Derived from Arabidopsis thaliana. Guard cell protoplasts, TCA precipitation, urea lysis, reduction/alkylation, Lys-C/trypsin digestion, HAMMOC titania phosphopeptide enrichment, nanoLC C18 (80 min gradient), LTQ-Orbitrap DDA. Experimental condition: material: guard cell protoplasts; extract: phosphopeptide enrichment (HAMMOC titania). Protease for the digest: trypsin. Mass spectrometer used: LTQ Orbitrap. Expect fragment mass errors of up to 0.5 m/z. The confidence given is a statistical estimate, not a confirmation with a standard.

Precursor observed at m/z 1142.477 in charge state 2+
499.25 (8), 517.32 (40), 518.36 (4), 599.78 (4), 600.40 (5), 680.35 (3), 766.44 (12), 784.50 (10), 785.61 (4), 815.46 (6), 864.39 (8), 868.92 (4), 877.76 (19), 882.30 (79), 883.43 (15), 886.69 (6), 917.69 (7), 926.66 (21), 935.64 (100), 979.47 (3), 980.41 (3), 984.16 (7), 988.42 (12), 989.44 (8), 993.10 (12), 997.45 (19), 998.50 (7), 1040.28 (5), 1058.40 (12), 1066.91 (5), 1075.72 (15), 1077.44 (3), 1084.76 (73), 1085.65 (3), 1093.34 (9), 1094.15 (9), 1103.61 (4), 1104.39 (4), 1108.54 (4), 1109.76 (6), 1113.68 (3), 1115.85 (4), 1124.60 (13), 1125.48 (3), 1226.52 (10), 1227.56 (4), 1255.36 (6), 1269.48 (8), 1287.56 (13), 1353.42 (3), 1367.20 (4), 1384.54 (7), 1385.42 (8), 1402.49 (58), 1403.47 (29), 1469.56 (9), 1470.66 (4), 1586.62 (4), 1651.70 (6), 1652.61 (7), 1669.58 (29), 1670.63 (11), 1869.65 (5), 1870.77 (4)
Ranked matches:
1) VSIDPSSENETQDPST[+79.9663]PGESK (0.75)
2) VSIDPSSENETQDPSTPGES[+79.9663]K (0.15)
3) VSIDPSSENETQDPS[+79.9663]TPGESK (0.10)
Localization is not certain.
From protein: Transport protein particle (TRAPP) component (TRAPPC6, Q9CAW4); Position in protein: 106-126; Protein's organism: Arabidopsis thaliana
Identified fragments, assuming the first: 499.25: y5-H2O; 517.32: y5; 518.36: y5 iso1; 600.40: y6-H3PO4; 680.35: y6-H2O; 784.50: y8-H3PO4; 785.61: y8-H3PO4 iso1; 815.46: b8; 864.39: y8-H2O; 877.76: y16-H2O++; 882.30: y8; 883.43: y8 iso1; 935.64: y17++; 979.47: y9-H2O; 993.10: y18++; 997.45: y9; 998.50: y9 iso1; 1058.40: b10; 1226.52: y11; 1227.56: y11 iso1; 1269.48: b12-H2O; 1287.56: b12; 1384.54: b13-H2O; 1402.49: b13; 1403.47: b13 iso1; 1469.56: y13; 1470.66: y13 iso1; 1586.62: b15; 1669.58: b16-H3PO4; 1670.63: b16-H3PO4 iso1; 1869.65: y17; 1870.77: y17 iso1